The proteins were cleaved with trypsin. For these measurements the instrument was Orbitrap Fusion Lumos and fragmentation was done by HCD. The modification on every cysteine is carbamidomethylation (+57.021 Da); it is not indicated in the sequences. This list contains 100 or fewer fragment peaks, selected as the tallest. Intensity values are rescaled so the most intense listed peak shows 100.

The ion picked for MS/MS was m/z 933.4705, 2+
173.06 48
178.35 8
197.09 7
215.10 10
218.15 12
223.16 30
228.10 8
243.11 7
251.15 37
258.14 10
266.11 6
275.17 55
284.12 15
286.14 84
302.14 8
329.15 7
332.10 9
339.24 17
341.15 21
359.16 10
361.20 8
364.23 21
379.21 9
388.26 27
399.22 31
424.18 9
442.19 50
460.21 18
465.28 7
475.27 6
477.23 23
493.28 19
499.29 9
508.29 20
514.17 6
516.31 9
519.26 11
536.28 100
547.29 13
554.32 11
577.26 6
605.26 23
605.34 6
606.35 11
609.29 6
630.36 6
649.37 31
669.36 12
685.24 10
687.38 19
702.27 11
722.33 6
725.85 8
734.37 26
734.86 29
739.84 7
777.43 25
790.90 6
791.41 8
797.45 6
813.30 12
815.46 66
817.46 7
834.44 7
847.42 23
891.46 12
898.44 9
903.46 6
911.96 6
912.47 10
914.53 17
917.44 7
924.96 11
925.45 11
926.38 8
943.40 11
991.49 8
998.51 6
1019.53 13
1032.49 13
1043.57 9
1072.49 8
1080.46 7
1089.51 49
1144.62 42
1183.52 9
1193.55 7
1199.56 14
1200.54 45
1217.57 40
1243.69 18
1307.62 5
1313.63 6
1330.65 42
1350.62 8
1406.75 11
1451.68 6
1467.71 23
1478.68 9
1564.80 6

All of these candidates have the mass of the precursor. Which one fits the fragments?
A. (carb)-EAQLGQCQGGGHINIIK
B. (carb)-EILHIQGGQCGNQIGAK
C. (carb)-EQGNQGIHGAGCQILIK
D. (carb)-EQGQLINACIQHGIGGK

Answer B: (carb)-EILHIQGGQCGNQIGAK. Counting the matched b and y ions gives 1 for A, 26 for B, 2 for C and 1 for D.

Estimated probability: 0.90
Peak annotations:
- 173.06: b1
- 218.15: y2
- 223.16: internal-LH-28
- 243.11: internal-NQ
- 251.15: internal-LH
- 258.14: a2
- 275.17: y3
- 286.14: b2
- 332.10: internal-CGN
- 364.23: internal-ILH
- 379.21: internal-HIQ
- 388.26: y4
- 399.22: b3
- 499.29: y5-17
- 508.29: a4
- 516.31: y5
- 536.28: b4
- 609.29: y12^2
- 630.36: y6
- 649.37: b5
- 687.38: y7
- 725.85: y14-17^2
- 734.37: y14^2
- 734.86: y14^2+i
- 739.84: b13^2
- 777.43: b6
- 790.90: y15^2
- 791.41: y15^2+i
- 834.44: b7
- 891.46: b8
- 924.96: parent-17^2
- 1019.53: b9
- 1032.49: y10
- 1072.49: y11-17
- 1089.51: y11
- 1200.54: y12-17
- 1217.57: y12
- 1313.63: y13-17
- 1330.65: y13
- 1350.62: b12
- 1467.71: y14
- 1478.68: b13